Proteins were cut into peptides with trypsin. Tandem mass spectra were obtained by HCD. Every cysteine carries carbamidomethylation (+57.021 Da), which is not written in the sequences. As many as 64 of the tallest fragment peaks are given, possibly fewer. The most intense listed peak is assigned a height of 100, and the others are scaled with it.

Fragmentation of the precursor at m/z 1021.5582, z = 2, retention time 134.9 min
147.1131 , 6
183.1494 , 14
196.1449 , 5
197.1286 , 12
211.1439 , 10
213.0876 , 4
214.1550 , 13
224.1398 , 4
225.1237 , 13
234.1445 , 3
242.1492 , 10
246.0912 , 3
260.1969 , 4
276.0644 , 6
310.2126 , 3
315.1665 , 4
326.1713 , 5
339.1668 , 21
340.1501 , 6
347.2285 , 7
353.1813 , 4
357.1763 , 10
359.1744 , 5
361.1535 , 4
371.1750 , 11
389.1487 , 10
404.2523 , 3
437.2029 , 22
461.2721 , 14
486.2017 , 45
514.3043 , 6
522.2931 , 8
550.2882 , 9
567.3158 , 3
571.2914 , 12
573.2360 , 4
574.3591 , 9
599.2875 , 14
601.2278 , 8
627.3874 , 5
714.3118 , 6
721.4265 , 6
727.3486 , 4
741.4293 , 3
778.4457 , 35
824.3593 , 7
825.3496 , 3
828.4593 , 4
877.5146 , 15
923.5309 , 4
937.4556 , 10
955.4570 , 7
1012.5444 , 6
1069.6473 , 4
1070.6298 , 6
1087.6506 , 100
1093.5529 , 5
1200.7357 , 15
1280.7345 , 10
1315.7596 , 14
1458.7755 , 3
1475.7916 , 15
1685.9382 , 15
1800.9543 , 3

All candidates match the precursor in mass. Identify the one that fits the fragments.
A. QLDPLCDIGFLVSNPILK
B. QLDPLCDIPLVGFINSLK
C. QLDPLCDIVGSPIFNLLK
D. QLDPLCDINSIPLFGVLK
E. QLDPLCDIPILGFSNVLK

The answer is QLDPLCDIPLVGFINSLK, option B.

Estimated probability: 0.99
Fragment matches: y10 = 1087.6506, DPLC internal = 486.2017, y7 = 778.4457, b4-17 = 437.2029, b3-18 = 339.1668, y11 = 1200.7357, y15 = 1685.9382, y8 = 877.5146, y13 = 1475.7916, PL-28 internal = 183.1494, PLCDI internal = 599.2875, y4 = 461.2721, y12 = 1315.7596, a2 = 214.1550, b2-17 = 225.1237, PLC internal = 371.1750, PL internal = 211.1439, b3 = 357.1763, b2 = 242.1492, LCD internal = 389.1487, y5 = 574.3591, b5-17 = 550.2882, y3 = 347.2285, b7-18 = 824.3593, b8 = 955.4570, b3-17 = 340.1501, y10-17 = 1070.6298, CD internal = 276.0644, y6 = 721.4265, PLVGF internal = 514.3043, y1 = 147.1131, precursor-18^2 = 1012.5444, LDP internal = 326.1713, PLVGFI internal = 627.3874, b2-18 = 224.1398, y10-18 = 1069.6473, y2 = 260.1969, DP internal = 213.0876, INS internal = 315.1665, b6 = 727.3486, b5 = 567.3158, PLV internal = 310.2126, y13-17 = 1458.7755, b7-17 = 825.3496, y16 = 1800.9543